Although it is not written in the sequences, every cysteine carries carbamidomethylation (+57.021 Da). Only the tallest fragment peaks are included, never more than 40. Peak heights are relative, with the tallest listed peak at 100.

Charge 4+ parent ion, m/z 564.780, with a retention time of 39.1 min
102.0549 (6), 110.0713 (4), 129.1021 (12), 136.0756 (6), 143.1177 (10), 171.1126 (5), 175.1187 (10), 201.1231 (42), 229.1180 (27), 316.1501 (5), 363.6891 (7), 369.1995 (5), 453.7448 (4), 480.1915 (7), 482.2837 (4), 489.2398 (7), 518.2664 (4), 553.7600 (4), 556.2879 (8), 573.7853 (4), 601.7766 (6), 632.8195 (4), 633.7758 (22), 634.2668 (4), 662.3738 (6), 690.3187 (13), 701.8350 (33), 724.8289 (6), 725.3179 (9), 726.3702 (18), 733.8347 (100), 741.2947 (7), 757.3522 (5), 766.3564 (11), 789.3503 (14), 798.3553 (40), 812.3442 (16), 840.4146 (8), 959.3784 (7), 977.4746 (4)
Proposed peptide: IKQTYGN[Deamidated]GETQEGTQSMVKR (confidence 50%)
Measured neutral mass: 2255.091 Da
Fragment matches:
ion	m/z
y1	175.1187
Imm-Y	136.0756
Imm-E	102.0549
y10-NH3++	573.7853
y8++	453.7448
y9++	518.2664
y11++	632.8195

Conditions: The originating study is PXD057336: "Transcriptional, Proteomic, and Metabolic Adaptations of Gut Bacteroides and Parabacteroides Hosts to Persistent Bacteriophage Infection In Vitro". Protease: trypsin. Fragment spectra were generated by HCD and measured on Orbitrap Exploris 480.